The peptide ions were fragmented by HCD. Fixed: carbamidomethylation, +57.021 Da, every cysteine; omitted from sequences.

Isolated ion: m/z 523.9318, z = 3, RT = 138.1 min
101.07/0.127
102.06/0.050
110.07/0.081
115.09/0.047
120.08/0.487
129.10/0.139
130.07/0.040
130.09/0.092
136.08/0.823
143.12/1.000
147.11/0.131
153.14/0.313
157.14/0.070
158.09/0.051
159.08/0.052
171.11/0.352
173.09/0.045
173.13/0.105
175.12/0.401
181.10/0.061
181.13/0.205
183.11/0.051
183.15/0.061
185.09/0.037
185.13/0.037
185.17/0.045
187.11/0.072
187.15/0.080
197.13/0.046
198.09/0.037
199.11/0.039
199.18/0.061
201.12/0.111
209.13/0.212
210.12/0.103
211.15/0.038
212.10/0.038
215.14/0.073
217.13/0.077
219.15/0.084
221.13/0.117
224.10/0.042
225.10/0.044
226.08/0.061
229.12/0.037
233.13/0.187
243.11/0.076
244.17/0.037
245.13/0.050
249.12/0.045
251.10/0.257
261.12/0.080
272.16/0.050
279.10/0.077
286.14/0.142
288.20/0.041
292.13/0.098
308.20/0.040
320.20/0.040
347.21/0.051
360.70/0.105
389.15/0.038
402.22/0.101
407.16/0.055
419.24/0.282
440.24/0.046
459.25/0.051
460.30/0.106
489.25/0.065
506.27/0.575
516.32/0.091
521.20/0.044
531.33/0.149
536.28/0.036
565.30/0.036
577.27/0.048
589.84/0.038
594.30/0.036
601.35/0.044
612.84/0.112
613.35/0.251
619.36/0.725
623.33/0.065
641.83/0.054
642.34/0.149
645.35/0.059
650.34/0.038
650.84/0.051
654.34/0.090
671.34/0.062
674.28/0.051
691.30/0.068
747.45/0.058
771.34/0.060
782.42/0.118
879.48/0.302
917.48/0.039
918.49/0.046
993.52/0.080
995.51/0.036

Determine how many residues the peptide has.
The peptide is 13 residues long.

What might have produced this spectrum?
GLDYQNPYLSPFR [high, 99%]

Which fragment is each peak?
101.07	Q immonium
120.08	F immonium
136.08	Y immonium
143.12	a2
158.09	y1-NH3
171.11	b2
173.13	int LS-CO
175.12	y1
183.11	int LS-H2O
185.09	int SP
201.12	int LS
210.12	y3++
212.10	int NP
229.12	int LD
233.13	int PY-CO
243.11	int QN
245.13	y4-NH3++
251.10	int DY-CO
261.12	int PY
279.10	int DY
286.14	b3
292.13	int YQ
402.22	y3-NH3
407.16	int DYQ
419.24	y3
440.24	y7++
489.25	y4-NH3
506.27	y4
521.20	int DYQN
577.27	b5
601.35	y5-H2O
619.36	y5
674.28	b6-NH3
771.34	b7-NH3
782.42	y6
879.48	y7
993.52	y8

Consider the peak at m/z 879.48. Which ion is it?
That peak, m/z 879.48, is y7: the last 7 residues (PYLSPFR), charge 1+.

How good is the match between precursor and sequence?
We calculate m/z 523.9281, so the error is +7.1 ppm.

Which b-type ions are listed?
b2, b3 and b5.